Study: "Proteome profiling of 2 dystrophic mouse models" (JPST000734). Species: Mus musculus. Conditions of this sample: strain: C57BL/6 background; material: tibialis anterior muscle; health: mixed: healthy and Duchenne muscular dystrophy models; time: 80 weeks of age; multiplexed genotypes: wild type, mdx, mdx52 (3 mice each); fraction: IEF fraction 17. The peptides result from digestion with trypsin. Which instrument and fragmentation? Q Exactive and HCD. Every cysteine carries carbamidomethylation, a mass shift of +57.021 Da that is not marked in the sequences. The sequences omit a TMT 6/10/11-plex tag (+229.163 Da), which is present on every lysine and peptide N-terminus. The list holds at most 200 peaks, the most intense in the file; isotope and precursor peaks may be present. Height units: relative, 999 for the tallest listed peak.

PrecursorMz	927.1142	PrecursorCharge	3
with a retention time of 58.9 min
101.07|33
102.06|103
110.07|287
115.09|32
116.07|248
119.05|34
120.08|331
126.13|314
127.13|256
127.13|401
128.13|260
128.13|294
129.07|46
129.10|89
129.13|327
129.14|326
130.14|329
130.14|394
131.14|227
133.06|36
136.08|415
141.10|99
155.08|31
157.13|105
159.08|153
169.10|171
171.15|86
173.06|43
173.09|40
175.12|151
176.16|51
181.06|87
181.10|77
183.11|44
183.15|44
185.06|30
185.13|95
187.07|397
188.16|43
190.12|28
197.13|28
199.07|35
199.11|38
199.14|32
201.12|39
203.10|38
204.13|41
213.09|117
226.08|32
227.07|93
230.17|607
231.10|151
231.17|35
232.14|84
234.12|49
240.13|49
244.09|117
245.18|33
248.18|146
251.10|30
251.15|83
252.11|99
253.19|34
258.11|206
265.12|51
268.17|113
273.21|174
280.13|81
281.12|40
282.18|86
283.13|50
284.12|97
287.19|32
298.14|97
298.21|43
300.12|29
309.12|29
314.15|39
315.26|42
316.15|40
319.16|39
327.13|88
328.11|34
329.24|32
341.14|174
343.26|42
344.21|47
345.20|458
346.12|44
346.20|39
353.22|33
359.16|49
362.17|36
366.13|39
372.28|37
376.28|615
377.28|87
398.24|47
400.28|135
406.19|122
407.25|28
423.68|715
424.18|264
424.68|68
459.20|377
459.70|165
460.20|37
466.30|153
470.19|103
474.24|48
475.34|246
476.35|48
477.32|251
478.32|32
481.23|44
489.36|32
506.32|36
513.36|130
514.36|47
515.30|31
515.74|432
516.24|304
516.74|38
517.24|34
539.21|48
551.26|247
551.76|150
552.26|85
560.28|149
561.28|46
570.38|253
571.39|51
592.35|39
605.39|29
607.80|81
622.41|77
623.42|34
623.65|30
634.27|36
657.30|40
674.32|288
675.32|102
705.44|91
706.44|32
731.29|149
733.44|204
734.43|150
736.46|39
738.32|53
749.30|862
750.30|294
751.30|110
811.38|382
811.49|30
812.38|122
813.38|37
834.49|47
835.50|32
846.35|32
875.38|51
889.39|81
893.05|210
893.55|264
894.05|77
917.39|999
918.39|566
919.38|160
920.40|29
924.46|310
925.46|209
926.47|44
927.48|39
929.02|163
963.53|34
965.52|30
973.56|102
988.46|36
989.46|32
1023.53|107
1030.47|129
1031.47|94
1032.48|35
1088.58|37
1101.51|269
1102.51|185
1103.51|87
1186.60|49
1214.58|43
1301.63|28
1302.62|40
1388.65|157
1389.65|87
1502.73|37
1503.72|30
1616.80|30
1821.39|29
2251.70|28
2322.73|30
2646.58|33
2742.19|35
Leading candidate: N(+0.98)ECDPALALLSDYVLHNSNTM(+15.99)R
Confidence in the match: 90%
Modifications: deamidation on N1 and oxidation on M21; Molecular formula: C114[13C]4H188N31[15N]O41S2; Theoretical neutral mass: 2778.3156 Da; Precursor error: +1.9 ppm; Bonds covered: 13 of 21; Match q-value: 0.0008; From protein: 26S proteasome non-ATPase regulatory subunit 2 (Psmd2, Q8VDM4); Residues: 457-478; Protein's organism: Mus musculus; Neutral mass: 2778.321 Da
Labelled peaks: 102.06 immonium E, 110.07 immonium H, 126.13 tag reporter, 127.13 tag reporter, 127.13 tag reporter, 128.13 tag reporter, 128.13 tag reporter, 129.13 tag reporter, 129.14 tag reporter, 130.14 tag reporter, 130.14 tag reporter, 131.14 tag reporter, 136.08 immonium Y, 175.12 y1+, 230.17 tag ion, 231.17 tag ion iso1, 282.18 int PAL, 284.12 int DPA, 298.14 int LSD-H2O, 298.21 int LAL, 316.15 int LSD, 345.20 b1+, 346.20 b1+ iso1, 353.22 int PALA, 366.13 int SDY, 474.24 b2+, 560.28 y5-CH4SO+, 561.28 y5-CH4SO+ iso1, 634.27 b3+, 674.32 y6-CH4SO+, 675.32 y6-CH4SO+ iso1, 731.29 b4-H2O+, 738.32 y6+, 749.30 b4+, 750.30 b4+ iso1, 811.38 y7-CH4SO+, 812.38 y21+++, 846.35 b5+, 875.38 y7+, 889.39 a6+, 917.39 b6+, 918.39 b6+ iso1, 919.38 b6+ iso2, 924.46 y8-CH4SO+, 925.46 y8-CH4SO+ iso1, 926.47 y8-CH4SO+ iso2, 988.46 y8+, 989.46 y8+ iso1, 1023.53 y9-CH4SO+, 1030.47 b7+, 1031.47 b7+ iso1, 1032.48 b7+ iso2, 1101.51 b8+, 1102.51 b8+ iso1, 1103.51 b8+ iso2, 1186.60 a9+, 1214.58 b9+, 1301.63 y11-CH4SO+, 1388.65 y12-CH4SO+, 1389.65 y12-CH4SO+ iso1